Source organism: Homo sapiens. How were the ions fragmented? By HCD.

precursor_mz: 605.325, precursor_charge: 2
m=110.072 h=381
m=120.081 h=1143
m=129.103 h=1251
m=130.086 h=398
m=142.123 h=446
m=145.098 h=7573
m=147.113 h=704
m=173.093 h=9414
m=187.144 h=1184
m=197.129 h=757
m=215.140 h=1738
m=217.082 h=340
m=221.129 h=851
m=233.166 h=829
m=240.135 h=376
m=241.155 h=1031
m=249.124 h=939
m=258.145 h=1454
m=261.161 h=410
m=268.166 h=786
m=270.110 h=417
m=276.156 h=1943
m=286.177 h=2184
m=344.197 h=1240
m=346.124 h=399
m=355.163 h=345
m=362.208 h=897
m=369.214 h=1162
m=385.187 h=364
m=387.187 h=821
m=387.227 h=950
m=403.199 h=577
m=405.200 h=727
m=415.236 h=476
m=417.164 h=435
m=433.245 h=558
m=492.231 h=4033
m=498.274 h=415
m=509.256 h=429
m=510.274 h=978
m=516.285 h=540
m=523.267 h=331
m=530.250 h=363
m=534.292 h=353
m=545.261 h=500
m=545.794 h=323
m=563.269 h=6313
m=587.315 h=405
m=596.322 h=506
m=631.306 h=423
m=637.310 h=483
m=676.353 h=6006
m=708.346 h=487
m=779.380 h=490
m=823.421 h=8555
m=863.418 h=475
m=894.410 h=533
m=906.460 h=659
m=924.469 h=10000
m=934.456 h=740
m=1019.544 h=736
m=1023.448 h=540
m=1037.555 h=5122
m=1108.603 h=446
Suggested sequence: TALTFIASEEK
Reliability: 99%
Monoisotopic mass: 1208.6289 Da | Share of listed intensity explained: 89% | Bonds covered: 9 of 10 | From protein: tRNA (guanine-N(7)-)-methyltransferase non-catalytic subunit WDR4 (WDR4, P57081) | Protein's organism: Homo sapiens
Fragment ions: 924.47 (y8) | 173.09 (b2) | 823.42 (y7) | 145.10 (a2) | 563.27 (y5) | 676.35 (y6) | 1037.56 (y9) | 492.23 (y4) | 286.18 (b3) | 276.16 (y2) | 215.14 (int(LT)) | 258.15 (y2-H2O) | 129.10 (y1-H2O) | 344.20 (int(LTF-H2O)) | 187.14 (int(LT-CO)) | 369.21 (b4-H2O) | 120.08 (imm. F) | 510.27 (y9-H2O 2+) | 387.23 (b4) | 249.12 (int(TF)) | 362.21 (int(LTF)) | 221.13 (int(TF-CO)) | 233.17 (int(FI-CO)) | 387.19 (y3-H2O) | 268.17 (b3-H2O) | 197.13 (int(LT-H2O)) | 1019.54 (y9-H2O) | 405.20 (y3) | 147.11 (y1) | 906.46 (y8-H2O) | 433.25 (int(ALTF)) | 516.29 (b5-H2O) | 596.32 (precursor-H2O 2+) | 545.26 (y5-H2O) | 417.16 (int(ASEE)) | 261.16 (int(FI)) | 346.12 (int(SEE)) | 130.09 (y1-NH3) | 534.29 (b5) | 217.08 (int(SE)) | 545.79 (y10-H2O 2+)